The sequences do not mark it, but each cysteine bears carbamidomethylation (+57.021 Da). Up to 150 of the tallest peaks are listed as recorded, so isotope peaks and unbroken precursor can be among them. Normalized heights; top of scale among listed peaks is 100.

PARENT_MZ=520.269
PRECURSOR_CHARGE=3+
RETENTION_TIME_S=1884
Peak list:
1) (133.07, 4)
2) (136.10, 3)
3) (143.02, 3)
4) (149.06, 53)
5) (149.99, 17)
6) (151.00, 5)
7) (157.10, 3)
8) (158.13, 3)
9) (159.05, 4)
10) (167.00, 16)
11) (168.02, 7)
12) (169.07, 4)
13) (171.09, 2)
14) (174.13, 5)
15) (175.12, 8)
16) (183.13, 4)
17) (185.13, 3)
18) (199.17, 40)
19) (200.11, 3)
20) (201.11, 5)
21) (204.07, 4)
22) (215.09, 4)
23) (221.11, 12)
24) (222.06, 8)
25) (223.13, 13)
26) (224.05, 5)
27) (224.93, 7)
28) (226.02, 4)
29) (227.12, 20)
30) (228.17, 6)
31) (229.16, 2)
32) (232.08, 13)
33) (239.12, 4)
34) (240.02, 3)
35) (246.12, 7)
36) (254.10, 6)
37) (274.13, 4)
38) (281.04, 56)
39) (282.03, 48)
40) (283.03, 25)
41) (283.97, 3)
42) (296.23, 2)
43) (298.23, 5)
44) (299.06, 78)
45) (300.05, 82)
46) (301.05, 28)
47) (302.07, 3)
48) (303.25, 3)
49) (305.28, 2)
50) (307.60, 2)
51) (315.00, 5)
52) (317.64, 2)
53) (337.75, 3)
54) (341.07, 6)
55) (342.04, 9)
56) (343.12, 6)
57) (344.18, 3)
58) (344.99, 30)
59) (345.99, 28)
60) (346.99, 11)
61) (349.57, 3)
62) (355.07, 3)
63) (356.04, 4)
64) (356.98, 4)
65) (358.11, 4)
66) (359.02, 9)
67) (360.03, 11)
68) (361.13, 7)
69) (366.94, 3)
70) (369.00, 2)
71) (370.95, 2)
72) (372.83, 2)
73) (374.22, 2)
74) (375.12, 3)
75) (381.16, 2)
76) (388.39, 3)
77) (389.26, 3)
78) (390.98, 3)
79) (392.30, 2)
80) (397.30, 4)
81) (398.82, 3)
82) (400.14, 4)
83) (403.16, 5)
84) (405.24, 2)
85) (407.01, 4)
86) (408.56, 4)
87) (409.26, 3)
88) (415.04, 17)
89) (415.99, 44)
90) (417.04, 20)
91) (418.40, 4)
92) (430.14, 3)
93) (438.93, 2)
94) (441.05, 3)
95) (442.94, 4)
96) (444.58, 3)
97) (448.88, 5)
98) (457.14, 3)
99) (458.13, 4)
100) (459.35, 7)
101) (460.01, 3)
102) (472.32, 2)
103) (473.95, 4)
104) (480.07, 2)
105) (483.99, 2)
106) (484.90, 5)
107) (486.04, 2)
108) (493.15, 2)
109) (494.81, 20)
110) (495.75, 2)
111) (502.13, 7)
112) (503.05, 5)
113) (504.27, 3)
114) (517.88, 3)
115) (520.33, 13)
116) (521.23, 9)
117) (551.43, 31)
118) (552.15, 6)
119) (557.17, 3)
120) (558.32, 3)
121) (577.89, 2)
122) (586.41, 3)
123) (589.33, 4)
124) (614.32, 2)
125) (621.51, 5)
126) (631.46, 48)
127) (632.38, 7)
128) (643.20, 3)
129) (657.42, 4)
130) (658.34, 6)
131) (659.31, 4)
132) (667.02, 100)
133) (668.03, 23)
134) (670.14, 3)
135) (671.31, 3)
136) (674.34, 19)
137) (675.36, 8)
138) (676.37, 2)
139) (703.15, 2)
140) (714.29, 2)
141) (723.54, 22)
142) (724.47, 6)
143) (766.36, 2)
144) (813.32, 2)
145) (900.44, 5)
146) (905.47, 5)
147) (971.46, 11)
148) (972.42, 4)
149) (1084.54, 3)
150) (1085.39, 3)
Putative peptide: LLACIASRPGQCGR
Chance of being right: 99%
Not ruled out: none close
PTMs: only the fixed ones | Molecular formula: C63H111N23O19S2 | Calculated mass: 1557.7868 Da | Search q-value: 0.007 | Protein match: Small ribosomal subunit protein eS8 (RPS8, P62241) | Position in protein: 171-184 | Order not shown by the fragments: A6-S7, P9-C12
Fragment matches:
  667.02 y12++
  631.46 y11++
  415.99 y7++
  199.17 a2
  551.43 y10++
  723.54 y13++
  494.81 y9++
  227.12 b2
  674.34 y6
  232.08 y2
  971.46 y9-NH3
  175.12 y1
  675.36 y6 iso1
  298.23 b3
  972.42 y9-NH3 iso1

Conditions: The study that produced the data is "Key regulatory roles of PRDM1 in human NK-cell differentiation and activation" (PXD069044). The sample was taken from Homo sapiens. Sample conditions: material: primary NK cells; treatment: feeder cell co-culture; time: 28 days. Peptides were produced with trypsin as the protease. MS2 spectra: HCD, acquired on Orbitrap Fusion Lumos. Low-resolution MS/MS; allow 0.5 m/z on fragment masses.